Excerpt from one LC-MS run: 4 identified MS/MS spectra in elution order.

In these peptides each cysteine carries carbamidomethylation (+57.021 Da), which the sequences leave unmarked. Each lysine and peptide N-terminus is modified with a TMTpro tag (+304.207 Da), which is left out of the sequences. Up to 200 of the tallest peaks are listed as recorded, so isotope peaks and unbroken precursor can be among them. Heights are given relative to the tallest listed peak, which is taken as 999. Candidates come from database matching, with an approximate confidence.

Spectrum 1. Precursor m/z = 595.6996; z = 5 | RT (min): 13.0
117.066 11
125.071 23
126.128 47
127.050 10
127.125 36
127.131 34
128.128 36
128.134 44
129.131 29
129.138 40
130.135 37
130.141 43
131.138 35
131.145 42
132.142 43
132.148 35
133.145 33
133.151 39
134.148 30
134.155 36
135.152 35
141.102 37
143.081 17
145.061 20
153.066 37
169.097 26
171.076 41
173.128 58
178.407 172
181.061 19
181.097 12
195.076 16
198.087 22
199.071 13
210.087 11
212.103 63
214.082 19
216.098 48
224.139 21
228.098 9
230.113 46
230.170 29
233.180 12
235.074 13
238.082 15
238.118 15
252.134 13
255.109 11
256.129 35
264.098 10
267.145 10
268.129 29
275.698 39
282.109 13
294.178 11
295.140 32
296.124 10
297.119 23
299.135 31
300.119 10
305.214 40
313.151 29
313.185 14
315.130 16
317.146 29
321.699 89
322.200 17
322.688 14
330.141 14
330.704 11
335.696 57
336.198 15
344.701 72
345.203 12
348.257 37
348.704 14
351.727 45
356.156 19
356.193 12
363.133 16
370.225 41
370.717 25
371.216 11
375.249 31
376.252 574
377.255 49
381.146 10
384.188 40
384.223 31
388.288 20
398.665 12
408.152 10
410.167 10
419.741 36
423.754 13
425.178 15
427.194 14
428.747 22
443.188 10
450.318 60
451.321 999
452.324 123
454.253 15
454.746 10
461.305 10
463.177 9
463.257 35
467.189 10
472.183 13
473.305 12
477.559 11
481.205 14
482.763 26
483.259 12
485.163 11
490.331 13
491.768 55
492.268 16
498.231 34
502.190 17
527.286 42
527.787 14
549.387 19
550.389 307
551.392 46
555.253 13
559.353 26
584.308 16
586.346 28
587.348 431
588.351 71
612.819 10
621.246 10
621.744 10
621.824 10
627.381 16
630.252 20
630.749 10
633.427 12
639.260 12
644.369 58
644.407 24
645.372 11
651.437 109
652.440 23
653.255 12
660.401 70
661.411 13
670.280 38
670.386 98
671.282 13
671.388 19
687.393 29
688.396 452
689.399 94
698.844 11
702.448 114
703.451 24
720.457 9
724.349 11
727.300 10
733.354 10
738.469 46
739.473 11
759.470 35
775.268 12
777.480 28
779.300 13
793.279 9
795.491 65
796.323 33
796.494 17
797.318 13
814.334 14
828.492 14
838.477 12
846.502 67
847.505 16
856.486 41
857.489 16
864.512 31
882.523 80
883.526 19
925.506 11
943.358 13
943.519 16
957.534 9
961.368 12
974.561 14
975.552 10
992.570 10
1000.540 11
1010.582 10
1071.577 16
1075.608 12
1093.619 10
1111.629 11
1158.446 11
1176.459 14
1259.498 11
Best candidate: APNTPASGANGDGSM[+15.9949]SQTQSGSTVK, confident, 99%
Fragment matches:
117.07  internal-SG-CO
126.13  reporter
127.05  internal-SG-H2O
127.13  reporter
127.13  reporter
128.13  reporter
128.13  reporter
129.13  reporter
129.14  reporter
130.14  reporter
130.14  reporter
131.14  reporter
131.15  reporter
132.14  reporter
132.15  reporter
133.15  reporter
133.15  reporter
134.15  reporter
134.16  reporter
135.15  reporter
141.10  internal-PA-CO
145.06  internal-SG
169.10  internal-PA
198.09  internal-NT-H2O
212.10  internal-PN
216.10  internal-NT
230.11  internal-QT
235.07  internal-SM[+15.9949]
238.12  internal-PAS-H2O
256.13  internal-PAS
275.70  y2++
295.14  internal-PNT-H2O
299.14  internal-SQT-H2O
305.21  cleaved tag
313.15  internal-PNT
317.15  internal-SQT
330.14  internal-SGAN
348.26  a1
363.13  internal-M[+15.9949]SQ
376.25  b1
377.26  b1 M+1
384.19  internal-NTPA
451.32  y1
452.32  y1 M+1
473.31  b2
498.23  internal-PASGAN
550.39  y2
551.39  y2 M+1
559.35  a3
587.35  b3
588.35  b3 M+1
633.43  y3-H2O
651.44  y3
652.44  y3 M+1
660.40  a4
661.41  a4 M+1
670.39  b4-H2O
671.39  b4-H2O M+1
688.40  b4
689.40  b4 M+1
720.46  y4-H2O
738.47  y4
739.47  y4 M+1
777.48  y5-H2O
795.49  y5
796.49  y5 M+1
828.49  a6
838.48  b6-H2O
856.49  b6
857.49  b6 M+1
864.51  y6-H2O
882.52  y6
883.53  y6 M+1
925.51  b7-H2O
943.52  b7
992.57  y7-H2O
1000.54  b8
1010.58  y7
1071.58  b9
1093.62  y8-H2O
1111.63  y8

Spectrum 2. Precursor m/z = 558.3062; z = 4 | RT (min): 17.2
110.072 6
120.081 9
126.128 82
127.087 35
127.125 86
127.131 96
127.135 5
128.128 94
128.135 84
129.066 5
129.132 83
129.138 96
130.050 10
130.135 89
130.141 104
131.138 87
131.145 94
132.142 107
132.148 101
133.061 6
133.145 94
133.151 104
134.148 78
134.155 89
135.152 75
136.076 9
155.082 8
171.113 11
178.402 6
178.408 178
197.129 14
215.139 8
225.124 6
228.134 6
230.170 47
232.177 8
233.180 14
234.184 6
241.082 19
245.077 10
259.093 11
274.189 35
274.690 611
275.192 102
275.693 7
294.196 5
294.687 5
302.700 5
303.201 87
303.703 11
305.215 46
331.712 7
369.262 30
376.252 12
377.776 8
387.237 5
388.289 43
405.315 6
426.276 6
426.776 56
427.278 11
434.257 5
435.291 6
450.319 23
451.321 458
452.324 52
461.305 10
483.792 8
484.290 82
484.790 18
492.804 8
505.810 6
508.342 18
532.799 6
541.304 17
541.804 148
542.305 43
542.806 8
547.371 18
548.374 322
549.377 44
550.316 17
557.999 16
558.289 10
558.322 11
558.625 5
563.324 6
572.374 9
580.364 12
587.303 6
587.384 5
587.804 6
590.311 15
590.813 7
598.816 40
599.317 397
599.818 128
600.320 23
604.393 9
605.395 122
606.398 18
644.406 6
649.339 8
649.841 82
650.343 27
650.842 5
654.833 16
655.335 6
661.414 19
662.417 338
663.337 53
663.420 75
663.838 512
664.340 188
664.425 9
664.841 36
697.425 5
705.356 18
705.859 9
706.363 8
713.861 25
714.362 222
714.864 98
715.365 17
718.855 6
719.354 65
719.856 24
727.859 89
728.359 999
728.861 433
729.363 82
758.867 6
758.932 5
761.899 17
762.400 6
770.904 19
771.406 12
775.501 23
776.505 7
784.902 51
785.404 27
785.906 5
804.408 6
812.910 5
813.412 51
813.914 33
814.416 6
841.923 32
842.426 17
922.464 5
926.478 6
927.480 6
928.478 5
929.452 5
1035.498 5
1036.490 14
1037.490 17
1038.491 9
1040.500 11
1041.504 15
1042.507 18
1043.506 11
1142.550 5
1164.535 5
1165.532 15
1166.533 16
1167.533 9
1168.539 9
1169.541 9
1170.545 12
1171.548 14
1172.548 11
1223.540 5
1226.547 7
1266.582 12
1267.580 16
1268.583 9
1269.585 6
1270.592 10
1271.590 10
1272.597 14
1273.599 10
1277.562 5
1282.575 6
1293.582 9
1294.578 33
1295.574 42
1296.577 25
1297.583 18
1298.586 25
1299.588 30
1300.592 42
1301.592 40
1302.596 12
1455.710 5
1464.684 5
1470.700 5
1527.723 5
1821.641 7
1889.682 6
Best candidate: KDDDDEEIGGPK, confident, 99%
Fragment matches:
126.13  reporter
127.09  internal-GP-CO
127.13  reporter
127.13  reporter
127.14  reporter
128.13  reporter
128.14  reporter
129.13  reporter
129.14  reporter
130.14  reporter
130.14  reporter
131.14  reporter
131.15  reporter
132.14  reporter
132.15  reporter
133.15  reporter
133.15  reporter
134.15  reporter
134.16  reporter
135.15  reporter
155.08  internal-GP
171.11  internal-IG
228.13  internal-IGG
241.08  internal-EE-H2O
245.08  internal-DE
259.09  internal-EE
274.69  y2++
275.19  y2++ M+1
275.69  y2++ M+2
294.69  y3-NH3++
303.20  y3++
303.70  y3++ M+1
305.22  cleaved tag
331.71  y4++
369.26  b1++
426.78  b2++
427.28  b2++ M+1
451.32  y1
452.32  y1 M+1
484.29  b3++
484.79  b3++ M+1
532.80  b4-H2O++
541.80  b4++
542.31  b4++ M+1
542.81  b4++ M+2
548.37  y2
549.38  y2 M+1
587.38  y3-H2O
590.31  b5-H2O++
590.81  b5-H2O++ M+1
599.32  b5++
599.82  b5++ M+1
600.32  b5++ M+2
605.40  y3
606.40  y3 M+1
644.41  y4-H2O
654.83  b6-H2O++
655.34  b6-H2O++ M+1
662.42  y4
663.42  y4 M+1
663.84  b6++
664.34  b6++ M+1
664.43  y4 M+2
664.84  b6++ M+2
719.35  b7-H2O++
719.86  b7-H2O++ M+1
728.36  b7++
728.86  b7++ M+1
729.36  b7++ M+2
775.50  y5
776.51  y5 M+1
784.90  b8++
785.40  b8++ M+1
785.91  b8++ M+2
804.41  b9-H2O++
813.41  b9++
813.91  b9++ M+1
814.42  b9++ M+2
841.92  b10++
842.43  b10++ M+1
1455.71  b7

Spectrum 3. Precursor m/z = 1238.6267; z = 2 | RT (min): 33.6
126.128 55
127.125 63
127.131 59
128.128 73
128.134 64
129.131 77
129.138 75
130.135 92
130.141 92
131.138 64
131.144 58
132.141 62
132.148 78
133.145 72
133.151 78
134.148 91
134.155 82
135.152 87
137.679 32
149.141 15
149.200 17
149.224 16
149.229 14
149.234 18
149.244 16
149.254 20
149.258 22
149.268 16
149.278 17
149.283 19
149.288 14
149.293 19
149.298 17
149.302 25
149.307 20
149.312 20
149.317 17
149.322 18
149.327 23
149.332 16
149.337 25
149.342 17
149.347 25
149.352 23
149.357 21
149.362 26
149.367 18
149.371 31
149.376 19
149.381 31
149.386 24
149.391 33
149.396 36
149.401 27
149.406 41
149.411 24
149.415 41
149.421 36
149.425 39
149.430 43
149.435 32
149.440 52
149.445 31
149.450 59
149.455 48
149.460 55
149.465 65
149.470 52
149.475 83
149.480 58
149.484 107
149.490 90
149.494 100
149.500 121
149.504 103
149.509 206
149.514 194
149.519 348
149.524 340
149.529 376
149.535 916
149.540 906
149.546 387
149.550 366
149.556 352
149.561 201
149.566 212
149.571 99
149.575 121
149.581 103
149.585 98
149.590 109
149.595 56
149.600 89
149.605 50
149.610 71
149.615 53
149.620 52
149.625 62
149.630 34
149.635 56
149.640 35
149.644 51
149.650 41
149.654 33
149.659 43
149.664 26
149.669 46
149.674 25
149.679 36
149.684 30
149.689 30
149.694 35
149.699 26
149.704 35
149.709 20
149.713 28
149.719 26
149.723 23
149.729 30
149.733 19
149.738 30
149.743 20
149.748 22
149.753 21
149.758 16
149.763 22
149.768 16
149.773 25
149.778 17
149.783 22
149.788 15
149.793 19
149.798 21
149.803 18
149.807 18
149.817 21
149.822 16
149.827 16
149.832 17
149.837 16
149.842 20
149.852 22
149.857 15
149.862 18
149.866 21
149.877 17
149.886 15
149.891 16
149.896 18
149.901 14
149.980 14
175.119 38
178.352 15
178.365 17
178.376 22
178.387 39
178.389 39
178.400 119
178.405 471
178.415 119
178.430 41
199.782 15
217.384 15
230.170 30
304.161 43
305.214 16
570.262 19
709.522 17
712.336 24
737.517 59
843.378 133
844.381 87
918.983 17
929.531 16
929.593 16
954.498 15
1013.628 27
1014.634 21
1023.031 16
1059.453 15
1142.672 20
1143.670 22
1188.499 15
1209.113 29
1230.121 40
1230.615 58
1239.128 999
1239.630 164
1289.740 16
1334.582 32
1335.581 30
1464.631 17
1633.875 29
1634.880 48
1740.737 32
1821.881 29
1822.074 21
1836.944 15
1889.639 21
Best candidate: KFEEFQTDMAAHEER, probable, 90%
Fragment matches:
126.13  reporter
127.13  reporter
127.13  reporter
128.13  reporter
128.13  reporter
129.13  reporter
129.14  reporter
130.14  reporter
130.14  reporter
131.14  reporter
131.14  reporter
132.14  reporter
132.15  reporter
133.15  reporter
133.15  reporter
134.15  reporter
134.16  reporter
135.15  reporter
175.12  y1
304.16  y2
305.21  cleaved tag
570.26  y4
709.52  a1
712.34  y6
737.52  b1
843.38  y7
844.38  y7 M+1
1013.63  b3
1014.63  b3 M+1
1059.45  y9
1142.67  b4
1143.67  b4 M+1
1230.12  precursor-NH3++
1230.62  precursor-NH3++ M+1
1289.74  b5
1334.58  y11
1335.58  y11 M+1
1633.88  b8
1634.88  b8 M+1

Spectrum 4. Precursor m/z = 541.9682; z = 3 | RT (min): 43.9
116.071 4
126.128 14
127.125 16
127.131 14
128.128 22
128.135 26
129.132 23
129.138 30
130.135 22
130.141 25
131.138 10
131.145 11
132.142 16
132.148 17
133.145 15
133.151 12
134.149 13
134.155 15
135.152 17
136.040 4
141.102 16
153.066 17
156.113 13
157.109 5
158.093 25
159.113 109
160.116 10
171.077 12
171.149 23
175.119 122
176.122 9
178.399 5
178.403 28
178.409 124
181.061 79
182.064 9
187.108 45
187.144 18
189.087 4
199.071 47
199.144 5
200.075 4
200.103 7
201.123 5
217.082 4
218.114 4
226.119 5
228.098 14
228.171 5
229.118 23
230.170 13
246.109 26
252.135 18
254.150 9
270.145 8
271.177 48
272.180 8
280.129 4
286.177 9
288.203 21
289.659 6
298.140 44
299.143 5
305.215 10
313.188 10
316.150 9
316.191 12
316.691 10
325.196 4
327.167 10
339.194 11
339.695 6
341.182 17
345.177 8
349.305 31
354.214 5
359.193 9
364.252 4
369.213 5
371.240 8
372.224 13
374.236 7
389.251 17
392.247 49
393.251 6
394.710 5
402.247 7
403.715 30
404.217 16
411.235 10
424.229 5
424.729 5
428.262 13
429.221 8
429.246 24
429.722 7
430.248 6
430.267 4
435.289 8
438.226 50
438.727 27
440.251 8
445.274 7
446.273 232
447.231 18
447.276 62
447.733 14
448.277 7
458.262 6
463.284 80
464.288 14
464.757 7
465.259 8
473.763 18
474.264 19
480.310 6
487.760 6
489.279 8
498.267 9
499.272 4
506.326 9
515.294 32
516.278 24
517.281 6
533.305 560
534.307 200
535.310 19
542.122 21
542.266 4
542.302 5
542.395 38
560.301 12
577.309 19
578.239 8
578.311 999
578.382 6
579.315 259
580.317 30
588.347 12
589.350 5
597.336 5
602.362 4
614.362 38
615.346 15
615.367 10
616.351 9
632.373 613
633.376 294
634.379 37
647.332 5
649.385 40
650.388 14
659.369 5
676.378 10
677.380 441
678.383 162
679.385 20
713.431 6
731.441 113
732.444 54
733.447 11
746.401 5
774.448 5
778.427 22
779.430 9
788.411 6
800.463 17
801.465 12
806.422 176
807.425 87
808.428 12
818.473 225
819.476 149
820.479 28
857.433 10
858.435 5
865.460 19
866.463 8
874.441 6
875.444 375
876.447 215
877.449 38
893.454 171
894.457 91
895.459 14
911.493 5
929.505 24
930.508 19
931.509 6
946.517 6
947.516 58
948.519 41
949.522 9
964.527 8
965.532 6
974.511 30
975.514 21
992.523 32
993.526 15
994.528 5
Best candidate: SADVESVVSGTLR, confident, 99%
Fragment matches:
126.13  reporter
127.13  reporter
127.13  reporter
128.13  reporter
128.14  reporter
129.13  reporter
129.14  reporter
130.14  reporter
130.14  reporter
131.14  reporter
131.15  reporter
132.14  reporter
132.15  reporter
133.15  reporter
133.15  reporter
134.15  reporter
134.16  reporter
135.15  reporter
157.11  y1-H2O
158.09  y1-NH3
159.11  internal-SV-CO
160.12  internal-SV-CO M+1
171.15  internal-VV-CO
175.12  y1
176.12  y1 M+1
187.11  internal-SV
189.09  internal-ES-CO
199.07  internal-ES-H2O
199.14  internal-VV
200.08  internal-ES-H2O M+1
201.12  internal-VE-CO
217.08  internal-ES
228.10  internal-SGT-H2O
229.12  internal-VE
246.11  internal-SGT
271.18  y2-NH3
272.18  y2-NH3 M+1
286.18  internal-SVV
288.20  y2
298.14  internal-VES-H2O
299.14  internal-VES-H2O M+1
305.22  cleaved tag
316.15  internal-VES
345.18  internal-VSGT
359.19  internal-SGTL
364.25  a1
371.24  y3-H2O
372.22  y3-NH3
389.25  y3
392.25  b1
393.25  b1 M+1
428.26  y4-H2O
429.25  y4-NH3
430.25  y4-NH3 M+1
435.29  a2
445.27  b2-H2O
446.27  y4
447.28  y4 M+1
448.28  y4 M+2
463.28  b2
464.29  b2 M+1
465.26  y9-H2O++
474.26  y9++
515.29  y5-H2O
516.28  y5-NH3
517.28  y5-NH3 M+1
533.31  y5
534.31  y5 M+1
535.31  y5 M+2
560.30  b3-H2O
578.31  b3
579.32  b3 M+1
580.32  b3 M+2
614.36  y6-H2O
615.35  y6-NH3
615.37  y6-H2O M+1
616.35  y6-NH3 M+1
632.37  y6
633.38  y6 M+1
634.38  y6 M+2
649.39  a4
650.39  a4 M+1
659.37  b4-H2O
677.38  b4
678.38  b4 M+1
679.39  b4 M+2
713.43  y7-H2O
731.44  y7
732.44  y7 M+1
733.45  y7 M+2
778.43  a5
779.43  a5 M+1
788.41  b5-H2O
800.46  y8-H2O
801.47  y8-H2O M+1
806.42  b5
807.43  b5 M+1
808.43  b5 M+2
818.47  y8
819.48  y8 M+1
820.48  y8 M+2
865.46  a6
866.46  a6 M+1
875.44  b6-H2O
876.45  b6-H2O M+1
877.45  b6-H2O M+2
893.45  b6
894.46  b6 M+1
895.46  b6 M+2
929.51  y9-H2O
930.51  y9-H2O M+1
931.51  y9-H2O M+2
947.52  y9
948.52  y9 M+1
949.52  y9 M+2
964.53  a7
965.53  a7 M+1
974.51  b7-H2O
975.51  b7-H2O M+1
992.52  b7
993.53  b7 M+1
994.53  b7 M+2

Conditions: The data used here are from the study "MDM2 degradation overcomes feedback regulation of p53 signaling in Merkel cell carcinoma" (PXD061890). The origin of the sample is Homo sapiens. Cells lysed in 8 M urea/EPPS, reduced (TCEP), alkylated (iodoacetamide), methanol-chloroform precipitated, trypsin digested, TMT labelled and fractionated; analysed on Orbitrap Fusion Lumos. The proteins had been digested by trypsin. Spectra were acquired by HCD fragmentation; the instrument was Orbitrap Fusion Lumos.